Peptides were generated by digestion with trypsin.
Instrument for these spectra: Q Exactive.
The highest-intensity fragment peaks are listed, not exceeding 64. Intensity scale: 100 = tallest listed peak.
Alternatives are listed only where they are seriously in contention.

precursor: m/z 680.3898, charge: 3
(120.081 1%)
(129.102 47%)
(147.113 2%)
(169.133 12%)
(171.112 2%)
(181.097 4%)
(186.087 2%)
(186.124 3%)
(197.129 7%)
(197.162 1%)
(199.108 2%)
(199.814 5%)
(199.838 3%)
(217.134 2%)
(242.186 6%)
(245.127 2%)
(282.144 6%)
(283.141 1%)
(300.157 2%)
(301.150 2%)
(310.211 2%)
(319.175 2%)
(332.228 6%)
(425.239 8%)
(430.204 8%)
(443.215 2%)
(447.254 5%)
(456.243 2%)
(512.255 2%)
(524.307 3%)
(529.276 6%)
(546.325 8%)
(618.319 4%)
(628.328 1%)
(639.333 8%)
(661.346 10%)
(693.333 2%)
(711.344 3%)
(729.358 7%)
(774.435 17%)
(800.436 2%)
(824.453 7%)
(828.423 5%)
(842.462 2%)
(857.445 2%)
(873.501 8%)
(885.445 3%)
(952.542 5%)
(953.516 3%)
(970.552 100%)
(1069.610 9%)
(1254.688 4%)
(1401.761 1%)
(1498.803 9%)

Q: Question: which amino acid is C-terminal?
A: K, lysine.

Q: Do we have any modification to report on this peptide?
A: None.

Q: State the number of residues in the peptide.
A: 19 residues long.

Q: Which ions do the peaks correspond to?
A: 147.11: y1, 332.23: y3, 447.25: y4, 546.33: y5, 661.35: y6, 774.44: y7, 873.50: y8, 1254.69: y12, 1401.76: y13, 1498.80: y14, 800.44: y15 2+, 242.19: b2, 842.46: b8, 970.55: b9, 1069.61: b10, 129.10: y1-H2O, 524.31: b5-NH3, 824.45: b8-H2O, 952.54: b9-H2O, 953.52: b9-NH3, 169.13: internal VP-CO, 171.11: internal PT-CO, 181.10: internal PT-H2O, 186.09: internal GQ, 186.12: internal GK, 197.13: internal VP, 199.11: internal PT, 217.13: internal PF-CO, 245.13: internal PF, 282.14: internal PTT-H2O, 300.16: internal PTT, 301.15: internal DGK, 310.21: internal PVL, 425.24: internal PVLD, 430.20: internal PFGQ, 443.22: internal LDVD, 529.28: internal PFGQV, 639.33: internal PVLDVD, 120.08: Imm-F

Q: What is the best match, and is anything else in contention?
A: IKPTTPFGQVPVLDVDGKK, secure, 99%